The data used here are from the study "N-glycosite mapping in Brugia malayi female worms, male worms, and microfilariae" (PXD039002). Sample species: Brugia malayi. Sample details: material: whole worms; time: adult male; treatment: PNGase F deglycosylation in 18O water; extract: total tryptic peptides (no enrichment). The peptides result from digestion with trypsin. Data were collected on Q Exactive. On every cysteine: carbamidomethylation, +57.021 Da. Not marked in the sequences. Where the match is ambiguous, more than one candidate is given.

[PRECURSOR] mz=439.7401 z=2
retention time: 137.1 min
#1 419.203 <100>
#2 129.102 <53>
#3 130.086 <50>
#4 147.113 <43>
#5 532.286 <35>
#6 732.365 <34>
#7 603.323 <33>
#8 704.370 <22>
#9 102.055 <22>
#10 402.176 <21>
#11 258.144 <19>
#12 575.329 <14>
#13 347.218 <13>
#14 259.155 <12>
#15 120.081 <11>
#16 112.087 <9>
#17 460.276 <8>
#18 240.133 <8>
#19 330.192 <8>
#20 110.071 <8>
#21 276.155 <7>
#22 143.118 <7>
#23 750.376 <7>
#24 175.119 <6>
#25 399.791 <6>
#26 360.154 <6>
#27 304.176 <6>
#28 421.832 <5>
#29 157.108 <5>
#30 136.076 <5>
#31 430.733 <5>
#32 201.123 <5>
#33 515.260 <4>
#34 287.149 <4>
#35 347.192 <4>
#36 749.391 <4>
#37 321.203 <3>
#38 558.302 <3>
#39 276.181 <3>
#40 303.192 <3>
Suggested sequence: RFDIAEK (confident, 99%)
Modifications: none
Chemical formula: C39H63N11O12
Theoretical neutral mass: 877.4658 Da
Matched intensity: 81%
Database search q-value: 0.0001
Peak labels: 102.055 (imm(E)); 112.087 (imm(R-NH3)); 120.081 (imm(F)); 129.102 (y(1)-H2O); 130.086 (y(1)-NH3); 147.113 (y(1)); 258.144 (y(2)-H2O); 276.155 (y(2)); 276.181 (a(2)); 287.149 (b(2)-NH3); 304.176 (b(2)); 347.192 (y(3)); 402.176 (b(3)-NH3); 419.203 (b(3)); 430.733 (precursor-H2O++); 460.276 (y(4)); 515.260 (b(4)-NH3); 532.286 (b(4)); 575.329 (a(5)); 603.323 (b(5)); 704.370 (a(6)); 732.365 (b(6))